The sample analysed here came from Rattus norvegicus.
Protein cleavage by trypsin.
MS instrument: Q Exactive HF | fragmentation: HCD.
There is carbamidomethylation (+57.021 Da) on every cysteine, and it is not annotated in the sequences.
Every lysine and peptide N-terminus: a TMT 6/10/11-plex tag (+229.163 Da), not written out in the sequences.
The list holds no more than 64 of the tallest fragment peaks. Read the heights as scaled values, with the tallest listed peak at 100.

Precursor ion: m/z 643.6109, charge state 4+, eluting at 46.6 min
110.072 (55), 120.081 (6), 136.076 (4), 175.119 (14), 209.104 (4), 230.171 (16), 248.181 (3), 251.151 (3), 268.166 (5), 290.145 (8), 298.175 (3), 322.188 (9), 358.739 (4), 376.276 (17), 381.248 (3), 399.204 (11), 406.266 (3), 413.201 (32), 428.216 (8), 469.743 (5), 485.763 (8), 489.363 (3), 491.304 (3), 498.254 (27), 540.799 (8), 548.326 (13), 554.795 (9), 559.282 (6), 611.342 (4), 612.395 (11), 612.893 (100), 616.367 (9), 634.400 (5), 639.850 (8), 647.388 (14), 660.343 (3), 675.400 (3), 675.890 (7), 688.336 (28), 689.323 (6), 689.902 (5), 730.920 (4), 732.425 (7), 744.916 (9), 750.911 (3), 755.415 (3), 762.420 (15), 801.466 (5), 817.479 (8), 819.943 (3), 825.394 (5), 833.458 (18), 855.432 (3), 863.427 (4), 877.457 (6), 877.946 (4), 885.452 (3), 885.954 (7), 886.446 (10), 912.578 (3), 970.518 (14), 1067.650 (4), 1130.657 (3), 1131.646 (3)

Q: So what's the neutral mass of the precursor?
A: In daltons, 2570.414, from (m/z − 1.00728) × 4.

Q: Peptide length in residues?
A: 20 residues long.

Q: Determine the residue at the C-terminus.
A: It is lysine (K).

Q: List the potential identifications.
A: {"AEEEHLGILGPLIHADVGDK": "99%"}

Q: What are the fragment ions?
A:
376.276,y(1)
491.304,y(2)
548.326,y(3)
647.388,y(4)
762.420,y(5)
833.458,y(6)
970.518,y(7)
485.763,y(7)(2+)
675.890,y(11)(2+)
732.425,y(12)(2+)
817.479,y(14)(2+)
688.336,b(4)
825.394,b(5)
413.201,b(5)(2+)
469.743,b(6)(2+)
498.254,b(7)(2+)
554.795,b(8)(2+)
611.342,b(9)(2+)
639.850,b(10)(2+)
744.916,b(12)(2+)
801.466,b(13)(2+)
660.343,a(4)
209.104,int. HA
251.151,int. HL
268.166,int. LGP
322.188,int. IHA
381.248,int. ILGP
110.072,imm(H)
230.171,whole tag

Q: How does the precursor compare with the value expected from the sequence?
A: Using the theoretical m/z of 643.6100, one obtains an error of +1.4 ppm.